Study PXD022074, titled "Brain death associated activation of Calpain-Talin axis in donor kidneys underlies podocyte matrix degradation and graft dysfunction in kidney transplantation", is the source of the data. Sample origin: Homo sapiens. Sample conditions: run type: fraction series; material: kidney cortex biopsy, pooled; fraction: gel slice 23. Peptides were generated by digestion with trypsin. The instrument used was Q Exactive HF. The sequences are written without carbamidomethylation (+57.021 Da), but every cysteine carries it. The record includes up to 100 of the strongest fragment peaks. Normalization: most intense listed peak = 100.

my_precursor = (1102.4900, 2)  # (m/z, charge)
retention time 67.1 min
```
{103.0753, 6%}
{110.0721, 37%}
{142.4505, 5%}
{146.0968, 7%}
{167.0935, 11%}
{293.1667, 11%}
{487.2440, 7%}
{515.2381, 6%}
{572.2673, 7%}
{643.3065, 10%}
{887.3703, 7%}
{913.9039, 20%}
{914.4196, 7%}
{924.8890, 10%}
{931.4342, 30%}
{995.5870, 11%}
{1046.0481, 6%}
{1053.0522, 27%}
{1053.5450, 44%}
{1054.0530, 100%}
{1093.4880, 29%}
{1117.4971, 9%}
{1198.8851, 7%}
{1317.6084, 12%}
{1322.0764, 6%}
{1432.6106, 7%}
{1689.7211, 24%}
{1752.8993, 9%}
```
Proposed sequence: [Delta:H(2)C(2)]-FFGHGAEDSLADQAANEWGR
Probability: 35%
Also possible: another sequence or form (prob. 65%)
Measured neutral mass: 2202.965 Da
What each peak is:
m/z 110.07: immonium H
m/z 931.43: y8
m/z 1093.49: p-H2O^2
m/z 1689.72: y16
m/z 913.90: y17^2
m/z 1317.61: y12
m/z 293.17: a2
m/z 643.31: b6
m/z 1117.50: y10
m/z 487.24: a4
m/z 914.42: y8-NH3
m/z 887.37: b8
m/z 572.27: b5
m/z 146.10: a1
m/z 515.24: b4